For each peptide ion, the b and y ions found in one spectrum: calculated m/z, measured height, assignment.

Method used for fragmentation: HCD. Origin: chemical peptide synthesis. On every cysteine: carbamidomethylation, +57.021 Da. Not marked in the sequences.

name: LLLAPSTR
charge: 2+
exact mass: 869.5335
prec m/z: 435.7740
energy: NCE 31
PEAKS
175.119 = 4 [y1]
227.175 = 38 [b2]
230.629 = 13 [y4 2+]
266.148 = 1 [y5 2+]
276.167 = 1 [y2]
340.259 = 8 [b3]
363.199 = 2 [y3]
411.297 = 1 [b4]
460.251 = 48 [y4]
531.289 = 38 [y5]
644.373 = 100 [y6]
757.457 = 9 [y7]

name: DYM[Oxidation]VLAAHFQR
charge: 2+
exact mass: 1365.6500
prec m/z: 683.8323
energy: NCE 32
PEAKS
175.119 = 13 [y1]
279.098 = 15 [b2]
303.178 = 9 [y2]
329.675 = 2 [y5 2+]
365.193 = 5 [y6 2+]
421.735 = 11 [y7 2+]
426.133 = 75 [b3]
450.246 = 15 [y3]
471.269 = 6 [y8 2+]
525.201 = 19 [b4]
544.787 = 14 [y9 2+]
587.305 = 34 [y4]
626.319 = 3 [y10 2+]
638.285 = 4 [b5]
658.342 = 54 [y5]
709.323 = 4 [b6]
729.379 = 100 [y6]
842.463 = 99 [y7]
917.419 = 2 [b8]
941.532 = 52 [y8]
1088.567 = 6 [y9]

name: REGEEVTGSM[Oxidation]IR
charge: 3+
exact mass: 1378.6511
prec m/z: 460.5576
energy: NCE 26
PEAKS
175.119 = 3 [y1]
261.639 = 2 [y4 2+]
286.151 = 1 [b2]
288.203 = 4 [y2]
290.150 = 3 [y5 2+]
301.132 = 3 [b5 2+]
340.673 = 19 [y6 2+]
343.172 = 2 [b3]
350.667 = 1 [b6 2+]
390.208 = 1 [y7 2+]
401.190 = 15 [b7 2+]
435.238 = 4 [y3]
472.215 = 17 [b4]
473.217 = 3 [b9 2+]
522.270 = 15 [y4]
579.292 = 56 [y5]
601.258 = 100 [b5]
680.340 = 55 [y6]
700.326 = 43 [b6]
779.408 = 3 [y7]
801.374 = 3 [b7]
858.395 = 1 [b8]

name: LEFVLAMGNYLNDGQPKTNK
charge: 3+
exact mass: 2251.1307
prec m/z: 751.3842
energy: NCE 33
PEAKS
147.113 = 14 [y1]
243.134 = 100 [b2]
261.156 = 19 [y2]
362.203 = 19 [y3]
390.202 = 57 [b3]
489.271 = 19 [b4]
587.351 = 72 [y5]
602.355 = 6 [b5]
696.349 = 8 [y12 2+]
724.860 = 15 [y13 2+]
772.431 = 24 [y7]
790.380 = 19 [y14 2+]
825.899 = 32 [y15 2+]
882.441 = 23 [y16 2+]
887.458 = 13 [y8]
1001.501 = 27 [y9]
1005.509 = 7 [y18 2+]
1114.585 = 24 [y10]
1277.648 = 9 [y11]
1448.713 = 16 [y13]

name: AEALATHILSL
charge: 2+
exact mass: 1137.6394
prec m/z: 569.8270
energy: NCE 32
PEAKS
110.071 = 7 [imm(H)]
132.102 = 32 [y1]
201.087 = 100 [b2]
219.134 = 64 [y2]
272.124 = 66 [b3]
385.208 = 8 [b4]
456.245 = 6 [b5]
582.361 = 8 [y5]
683.409 = 9 [y6]
694.352 = 21 [b7]
754.446 = 23 [y7]
807.436 = 38 [b8]
867.530 = 14 [y8]
920.520 = 24 [b9]
938.567 = 28 [y9]
1007.552 = 8 [b10]

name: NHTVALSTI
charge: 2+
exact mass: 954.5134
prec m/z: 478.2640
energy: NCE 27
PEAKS
132.102 = 100 [y1]
233.150 = 45 [y2]
252.109 = 28 [b2]
320.182 = 10 [y3]
353.157 = 12 [b3]
452.225 = 28 [b4]
523.262 = 73 [b5]
636.346 = 68 [b6]
723.378 = 32 [b7]

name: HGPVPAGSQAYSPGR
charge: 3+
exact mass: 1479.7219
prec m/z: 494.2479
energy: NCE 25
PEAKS
280.153 = 23 [b6 2+]
329.193 = 33 [y3]
391.209 = 46 [b4]
416.225 = 73 [y4]
451.728 = 39 [b10 2+]
533.259 = 16 [b11 2+]
559.299 = 34 [b6]
579.289 = 100 [y5]
616.320 = 45 [b7]
650.326 = 92 [y6]
703.352 = 17 [b8]
831.411 = 14 [b9]
902.448 = 18 [b10]

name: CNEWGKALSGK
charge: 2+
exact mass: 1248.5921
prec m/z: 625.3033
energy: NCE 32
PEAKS
147.113 = 30 [y1]
204.134 = 46 [y2]
275.081 = 93 [b2]
291.166 = 85 [y3]
330.706 = 1 [y7 2+]
404.123 = 100 [b3]
404.250 = 31 [y4]
423.745 = 6 [y8 2+]
475.287 = 50 [y5]
488.267 = 4 [y9 2+]
545.288 = 15 [y10 2+]
590.203 = 11 [b4]
603.382 = 14 [y6]
647.224 = 10 [b5]
660.404 = 98 [y7]
775.319 = 2 [b6]
846.483 = 77 [y8]
959.440 = 11 [b8]
975.526 = 38 [y9]
1046.472 = 4 [b9]
1089.569 = 9 [y10]
1103.494 = 4 [b10]

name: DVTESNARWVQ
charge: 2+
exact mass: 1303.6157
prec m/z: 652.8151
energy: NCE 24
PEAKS
147.076 = 56 [y1]
215.103 = 72 [b2]
246.145 = 16 [y2]
316.150 = 39 [b3]
432.224 = 9 [y3]
437.207 = 11 [b8 2+]
445.193 = 18 [b4]
530.246 = 64 [b9 2+]
532.225 = 10 [b5]
545.767 = 42 [y9 2+]
579.781 = 63 [b10 2+]
588.325 = 24 [y4]
659.362 = 24 [y5]
717.305 = 10 [b7]
773.405 = 25 [y6]
860.437 = 81 [y7]
873.406 = 51 [b8]
989.480 = 37 [y8]
1059.485 = 69 [b9]
1090.528 = 54 [y9]
1158.554 = 100 [b10]

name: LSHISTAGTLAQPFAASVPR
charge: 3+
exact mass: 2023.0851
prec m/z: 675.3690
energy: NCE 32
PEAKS
175.119 = 6 [y1]
201.123 = 7 [b2]
272.172 = 9 [y2]
338.182 = 9 [b3]
371.240 = 4 [y3]
422.737 = 20 [y8 2+]
434.730 = 4 [b9 2+]
451.266 = 7 [b4]
458.272 = 10 [y4]
491.272 = 4 [b10 2+]
529.309 = 18 [y5]
538.298 = 4 [b5]
600.346 = 25 [y6]
639.346 = 6 [b6]
693.380 = 3 [y14 2+]
710.383 = 6 [b7]
747.415 = 15 [y7]
767.405 = 6 [b8]
844.468 = 100 [y8]
868.452 = 20 [b9]
972.526 = 12 [y9]
981.536 = 7 [b10]
1043.563 = 5 [y10]
1052.573 = 9 [b11]
1180.632 = 5 [b12]

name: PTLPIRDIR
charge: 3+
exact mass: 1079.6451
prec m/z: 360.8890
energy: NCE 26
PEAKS
175.119 = 3 [y1]
199.108 = 4 [b2]
280.169 = 1 [y4 2+]
288.203 = 12 [y2]
312.192 = 1 [b3]
336.711 = 1 [y5 2+]
339.719 = 1 [b6 2+]
385.238 = 20 [y6 2+]
397.232 = 1 [b7 2+]
403.230 = 1 [y3]
409.245 = 1 [b4]
441.780 = 33 [y7 2+]
453.774 = 1 [b8 2+]
492.303 = 100 [y8 2+]
522.329 = 1 [b5]
559.331 = 1 [y4]
672.415 = 1 [y5]
769.468 = 1 [y6]

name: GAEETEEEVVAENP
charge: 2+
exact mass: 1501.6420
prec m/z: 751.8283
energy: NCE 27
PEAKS
116.071 = 100 [y1]
129.066 = 8 [b2]
230.114 = 45 [y2]
258.108 = 11 [b3]
359.156 = 11 [y3]
387.151 = 13 [b4]
430.193 = 14 [y4]
488.199 = 13 [b5]
529.262 = 14 [y5]
875.326 = 20 [b8]
974.395 = 38 [b9]
1073.463 = 34 [b10]
1144.500 = 16 [b11]
1273.543 = 9 [b12]
1387.586 = 11 [b13]

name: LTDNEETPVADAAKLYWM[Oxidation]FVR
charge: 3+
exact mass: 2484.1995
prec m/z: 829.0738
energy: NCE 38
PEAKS
175.119 = 99 [y1]
215.139 = 99 [b2]
568.291 = 22 [y4]
650.847 = 23 [y10 2+]
743.879 = 41 [y12 2+]
754.370 = 56 [y5]
841.940 = 100 [y14 2+]
892.464 = 33 [y15 2+]
917.434 = 98 [y6]
1030.518 = 99 [y7]
1158.613 = 50 [y8]
1300.687 = 28 [y10]
1415.714 = 37 [y11]
1486.751 = 37 [y12]